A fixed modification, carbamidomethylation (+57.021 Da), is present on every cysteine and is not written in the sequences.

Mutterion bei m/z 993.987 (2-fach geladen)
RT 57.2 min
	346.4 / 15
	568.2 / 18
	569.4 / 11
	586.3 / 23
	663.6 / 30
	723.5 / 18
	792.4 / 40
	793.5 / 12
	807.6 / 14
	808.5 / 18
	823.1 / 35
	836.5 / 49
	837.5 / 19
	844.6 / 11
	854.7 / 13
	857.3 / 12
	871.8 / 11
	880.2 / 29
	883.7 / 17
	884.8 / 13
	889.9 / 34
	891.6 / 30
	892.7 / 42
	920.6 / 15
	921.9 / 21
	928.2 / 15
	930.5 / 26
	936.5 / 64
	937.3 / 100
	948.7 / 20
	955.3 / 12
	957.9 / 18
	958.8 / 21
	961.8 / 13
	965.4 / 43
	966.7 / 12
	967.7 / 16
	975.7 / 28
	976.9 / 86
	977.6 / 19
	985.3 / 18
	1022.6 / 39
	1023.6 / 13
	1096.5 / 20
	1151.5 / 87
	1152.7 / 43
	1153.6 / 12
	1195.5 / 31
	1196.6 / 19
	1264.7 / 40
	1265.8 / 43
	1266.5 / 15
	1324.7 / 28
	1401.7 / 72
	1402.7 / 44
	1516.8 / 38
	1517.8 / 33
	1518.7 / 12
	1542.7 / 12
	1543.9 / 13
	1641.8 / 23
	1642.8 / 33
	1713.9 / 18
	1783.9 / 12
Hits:
1. DLNKDHIEMVESMVAAGK [99%]
Calculated monoisotopic mass: 1985.9550 Da | Intensity explained: 61% | Backbone bonds with an ion: 14 of 17 | Species: Mus musculus | Precursor neutral mass: 1985.959 Da | Residues whose order the peaks leave open: S12-M13, G17-K18
Ions assigned: y4 = 346.4; b5-H2O = 568.2; b5 = 586.3; y7 = 663.6; b6 = 723.5; y8 = 792.4; y8 isotope = 793.5; a7 = 808.5; y15 2+ = 823.1; b7 = 836.5; b7 isotope = 837.5; y16 2+ = 880.2; y9 = 891.6; b16 2+ = 892.7; y17 2+ = 936.5; b8 = 965.4; p-H2O 2+ = 985.3; y10 = 1022.6; y10 isotope = 1023.6; b9 = 1096.5; y11 = 1151.5; y11 isotope = 1152.7; b10 = 1195.5; b10 isotope = 1196.6; y12 = 1264.7; b11 = 1324.7; y13 = 1401.7; y13 isotope = 1402.7; y14 = 1516.8; y14 isotope = 1517.8; b13 = 1542.7; b13 isotope = 1543.9; b14 = 1641.8; b16 = 1783.9

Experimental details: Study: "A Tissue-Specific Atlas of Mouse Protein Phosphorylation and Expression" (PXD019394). The material is from Mus musculus. Recorded for this sample: run type: fraction series; material: brain; extract: whole proteome, in-gel tryptic digest; fraction: 11. Protease used: trypsin. Instrument and fragmentation method: LTQ Orbitrap, CID. Low-resolution MS/MS; allow 0.5 m/z on fragment masses.